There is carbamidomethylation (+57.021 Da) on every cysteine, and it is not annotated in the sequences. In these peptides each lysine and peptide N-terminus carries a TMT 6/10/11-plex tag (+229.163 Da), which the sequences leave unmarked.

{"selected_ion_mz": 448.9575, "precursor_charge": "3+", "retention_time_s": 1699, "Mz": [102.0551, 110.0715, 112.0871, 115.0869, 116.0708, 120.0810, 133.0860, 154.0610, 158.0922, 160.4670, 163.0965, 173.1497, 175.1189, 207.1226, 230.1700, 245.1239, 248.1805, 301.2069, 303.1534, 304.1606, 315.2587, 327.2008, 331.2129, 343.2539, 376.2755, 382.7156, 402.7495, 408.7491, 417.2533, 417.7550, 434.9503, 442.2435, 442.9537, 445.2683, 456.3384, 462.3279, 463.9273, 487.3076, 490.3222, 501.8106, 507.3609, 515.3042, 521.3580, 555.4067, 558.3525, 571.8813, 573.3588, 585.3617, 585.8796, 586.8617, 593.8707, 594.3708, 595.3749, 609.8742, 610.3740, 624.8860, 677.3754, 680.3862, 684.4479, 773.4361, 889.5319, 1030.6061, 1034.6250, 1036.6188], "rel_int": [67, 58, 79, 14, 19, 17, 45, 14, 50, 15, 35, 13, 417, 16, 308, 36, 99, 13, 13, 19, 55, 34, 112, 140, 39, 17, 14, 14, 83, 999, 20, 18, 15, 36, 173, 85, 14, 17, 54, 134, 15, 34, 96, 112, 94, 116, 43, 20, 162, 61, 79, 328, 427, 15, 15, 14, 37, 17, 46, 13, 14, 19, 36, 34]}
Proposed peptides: {"LLVEKER": "98%"}
Modifications: only the fixed ones | Elemental formula: C55[13C]8H111N13[15N]2O16 | Theoretical neutral mass: 1343.8542 Da | Share of listed intensity explained: 39% | Bonds covered: 6 of 6 | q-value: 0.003
Fragment annotation: 102.0551 = immonium E, 112.0871 = immonium R-NH3, 158.0922 = y1-NH3, 175.1189 = y1, 230.1700 = tag ion, 304.1606 = y2, 315.2587 = a1, 331.2129 = y3²⁺, 343.2539 = b1, 442.9537 = precursor-H2O³⁺, 445.2683 = y5²⁺, 456.3384 = b2, 501.8106 = y6²⁺, 521.3580 = b5²⁺, 555.4067 = b3, 585.8796 = b6²⁺, 684.4479 = b4, 773.4361 = y4-NH3, 889.5319 = y5

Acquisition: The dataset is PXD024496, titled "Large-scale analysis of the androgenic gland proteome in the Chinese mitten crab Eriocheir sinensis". The sample comes from Eriocheir sinensis. Sample details: material: androgenic gland. The proteins had been digested by trypsin. The instrument in this experiment was Q Exactive HF; ions were fragmented by HCD.